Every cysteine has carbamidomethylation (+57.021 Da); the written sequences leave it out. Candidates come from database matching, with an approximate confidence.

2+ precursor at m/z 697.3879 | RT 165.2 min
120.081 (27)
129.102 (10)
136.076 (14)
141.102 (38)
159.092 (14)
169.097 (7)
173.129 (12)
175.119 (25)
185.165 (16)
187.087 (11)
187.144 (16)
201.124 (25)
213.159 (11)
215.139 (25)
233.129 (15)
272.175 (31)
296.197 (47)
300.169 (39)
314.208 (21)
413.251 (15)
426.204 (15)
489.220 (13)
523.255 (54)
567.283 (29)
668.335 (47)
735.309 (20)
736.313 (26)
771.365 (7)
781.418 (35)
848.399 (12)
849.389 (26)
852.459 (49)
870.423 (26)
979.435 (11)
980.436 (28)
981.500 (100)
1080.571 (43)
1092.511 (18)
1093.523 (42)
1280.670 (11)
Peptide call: ISLVEALTGYTAR 99%
Modified residues: none; Explained intensity: 51%; Neutral mass: 1392.761 Da
Fragment assignments:
175.119 → y1
567.283 → y5
668.335 → y6
781.418 → y7
852.459 → y8
981.500 → y9
1080.571 → y10
1280.670 → y12
201.124 → b2
314.208 → b3
296.197 → b3-18
173.129 → a2
185.165 → int(LV-28)
187.144 → int(LT-28)
213.159 → int(LV)
215.139 → int(LT)
136.076 → immonium Y
Likely also present: LWLMLGQMEDR, charge 2, m/z 696.34; its peaks: b2 300.169, b3 413.251, y6 735.309, y8 979.435, y9 1092.511

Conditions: The digest was prepared with trypsin. The mass spectrometer was Q Exactive.